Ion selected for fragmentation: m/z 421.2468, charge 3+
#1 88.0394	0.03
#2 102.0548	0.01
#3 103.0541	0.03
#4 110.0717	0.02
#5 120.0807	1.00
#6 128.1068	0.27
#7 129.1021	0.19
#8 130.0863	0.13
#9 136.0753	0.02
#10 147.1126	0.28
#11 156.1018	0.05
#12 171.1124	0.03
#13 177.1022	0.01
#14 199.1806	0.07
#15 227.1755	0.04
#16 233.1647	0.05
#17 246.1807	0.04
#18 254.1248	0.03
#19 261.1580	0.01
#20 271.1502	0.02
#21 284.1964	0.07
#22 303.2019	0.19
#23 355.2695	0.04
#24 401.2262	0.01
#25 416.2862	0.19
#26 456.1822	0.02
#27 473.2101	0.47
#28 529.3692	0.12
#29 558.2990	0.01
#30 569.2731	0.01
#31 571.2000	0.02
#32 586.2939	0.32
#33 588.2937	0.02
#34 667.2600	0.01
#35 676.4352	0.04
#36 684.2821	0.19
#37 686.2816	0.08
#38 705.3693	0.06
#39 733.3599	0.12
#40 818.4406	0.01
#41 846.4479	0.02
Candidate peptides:
1. NRSDLFLIGVK 0.99
Formula: C57H96N16O16
Mass error: -0.4 ppm
Share of listed intensity explained: 81%
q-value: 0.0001
Measured neutral mass: 1260.719 Da
Labelled peaks:
147.11,y1
246.18,y2
303.20,y3
416.29,y4
529.37,y5
676.44,y6
271.15,b2
473.21,b4
586.29,b5
733.36,b6
846.45,b7
129.10,y1-H2O
130.09,y1-NH3
254.12,b2-NH3
456.18,b4-NH3
558.30,a5
705.37,a6
171.11,int. IG
199.18,int. LI-CO
227.18,int. LI
233.16,int. LF-CO
261.16,int. LF
284.20,int. LIG
88.04,imm(D)
120.08,imm(F)

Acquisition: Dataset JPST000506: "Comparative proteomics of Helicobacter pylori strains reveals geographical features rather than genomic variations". Sample details: organism: Helicobacter pylori. The proteins underwent trypsin digestion.